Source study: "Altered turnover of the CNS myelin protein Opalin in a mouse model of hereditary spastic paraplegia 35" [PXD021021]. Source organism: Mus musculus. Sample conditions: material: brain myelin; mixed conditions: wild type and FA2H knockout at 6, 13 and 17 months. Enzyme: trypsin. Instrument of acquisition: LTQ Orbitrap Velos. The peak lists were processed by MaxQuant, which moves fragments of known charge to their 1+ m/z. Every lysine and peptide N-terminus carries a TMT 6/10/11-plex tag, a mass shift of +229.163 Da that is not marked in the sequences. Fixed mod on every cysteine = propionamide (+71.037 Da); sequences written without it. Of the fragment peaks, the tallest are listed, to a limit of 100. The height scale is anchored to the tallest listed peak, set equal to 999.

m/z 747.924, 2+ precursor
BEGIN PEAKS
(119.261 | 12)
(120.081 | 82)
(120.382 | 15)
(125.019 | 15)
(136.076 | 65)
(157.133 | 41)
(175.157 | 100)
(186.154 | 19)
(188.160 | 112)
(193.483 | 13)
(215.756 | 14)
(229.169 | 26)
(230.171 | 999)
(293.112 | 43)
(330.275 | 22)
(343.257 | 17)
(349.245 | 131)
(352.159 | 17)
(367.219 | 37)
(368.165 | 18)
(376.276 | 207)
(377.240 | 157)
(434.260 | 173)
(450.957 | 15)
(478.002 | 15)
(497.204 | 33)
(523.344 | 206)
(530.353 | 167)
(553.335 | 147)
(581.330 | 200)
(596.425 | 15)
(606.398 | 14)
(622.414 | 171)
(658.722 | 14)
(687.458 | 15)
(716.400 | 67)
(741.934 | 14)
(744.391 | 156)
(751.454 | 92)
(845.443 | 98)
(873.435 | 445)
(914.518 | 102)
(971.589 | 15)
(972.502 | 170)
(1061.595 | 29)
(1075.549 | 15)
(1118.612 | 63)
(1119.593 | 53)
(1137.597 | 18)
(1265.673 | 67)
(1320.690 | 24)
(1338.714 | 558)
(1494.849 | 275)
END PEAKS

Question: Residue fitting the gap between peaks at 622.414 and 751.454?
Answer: For a gap of 129.040, the match is glutamate (E), with residue mass 129.043.

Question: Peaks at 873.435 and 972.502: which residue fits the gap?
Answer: A difference of 99.067 is observed; it matches valine (V), residue mass 99.068.

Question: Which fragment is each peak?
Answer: intact tag = 230.171, b5 = 873.435, precursor = 1494.849, y1 = 376.276, y2 = 523.344, b3 = 581.330, b2 = 434.260, y3 = 622.414, b6 = 972.502, b1 = 377.240, b4 = 744.391, a3 = 553.335, a1 = 349.245, y5 = 914.518, a5 = 845.443, y4 = 751.454, immonium F = 120.081, a4 = 716.400, immonium Y = 136.076, y7 = 1118.612, int. YE = 293.112, int. GFYE = 497.204, y6 = 1061.595

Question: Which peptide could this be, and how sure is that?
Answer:
* FGFYEVFK | firm

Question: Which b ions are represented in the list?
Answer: b1, b2, b3, b4, b5 and b6.

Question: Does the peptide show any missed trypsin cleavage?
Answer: It has none.

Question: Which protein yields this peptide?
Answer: Solute carrier family 25 member 3 (Slc25a3, Q8VEM8), residues 133 to 140.

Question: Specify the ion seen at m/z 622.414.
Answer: The peak at m/z 622.414 is assigned to y3, which represents the last 3 residues (VFK), charge 1+.